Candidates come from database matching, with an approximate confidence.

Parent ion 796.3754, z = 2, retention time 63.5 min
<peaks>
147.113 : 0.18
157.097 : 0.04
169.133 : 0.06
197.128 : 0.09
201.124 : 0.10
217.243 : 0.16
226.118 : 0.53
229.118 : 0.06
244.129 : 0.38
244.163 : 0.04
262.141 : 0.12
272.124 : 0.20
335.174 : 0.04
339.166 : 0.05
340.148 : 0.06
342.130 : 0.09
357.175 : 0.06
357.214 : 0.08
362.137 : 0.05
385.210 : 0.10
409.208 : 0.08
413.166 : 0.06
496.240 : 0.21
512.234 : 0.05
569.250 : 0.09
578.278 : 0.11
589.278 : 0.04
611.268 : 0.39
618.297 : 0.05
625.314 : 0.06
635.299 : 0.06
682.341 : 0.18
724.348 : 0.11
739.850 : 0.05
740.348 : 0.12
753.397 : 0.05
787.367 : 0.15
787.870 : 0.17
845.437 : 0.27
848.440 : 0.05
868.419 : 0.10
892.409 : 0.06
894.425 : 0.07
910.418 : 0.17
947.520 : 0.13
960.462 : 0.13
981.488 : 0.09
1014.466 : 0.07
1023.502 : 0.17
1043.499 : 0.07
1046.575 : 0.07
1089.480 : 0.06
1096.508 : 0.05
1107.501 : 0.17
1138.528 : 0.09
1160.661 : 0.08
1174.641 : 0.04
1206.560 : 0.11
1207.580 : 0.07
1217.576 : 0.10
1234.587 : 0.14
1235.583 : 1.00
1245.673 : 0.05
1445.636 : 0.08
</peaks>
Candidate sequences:
#1 EVADRWAADGWGMK (prob. 90%)
Modified residues: none; Chemical formula: C70H102N20O21S; Calculated mass: 1590.7249 Da; Precursor error: +7.1 ppm; Explained intensity: 14%; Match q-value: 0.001; Neutral mass: 1590.736 Da
Peak labels:
147.113  y1
201.124  a2
229.118  b2
335.174  y3
578.278  y5
589.278  y10^2
740.348  b6-NH3
787.367  precursor-H2O^2
787.870  precursor-NH3^2
1014.466  b9
1445.636  b13
Apparently also in the isolation window: GVDIVM(ox)DPLGGSDTAK, charge 2, m/z 795.89; its peaks: b2 157.097, b3 272.124, b4 385.210, y7 635.299, y9 845.437, y10 960.462, y11 1107.501

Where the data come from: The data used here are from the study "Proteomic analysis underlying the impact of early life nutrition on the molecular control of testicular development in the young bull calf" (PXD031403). Sample origin: Bos taurus. Recorded for this sample: material: testes parenchyma. The peptides come from proteins digested with trypsin. MS/MS on Q Exactive, fragmentation by HCD.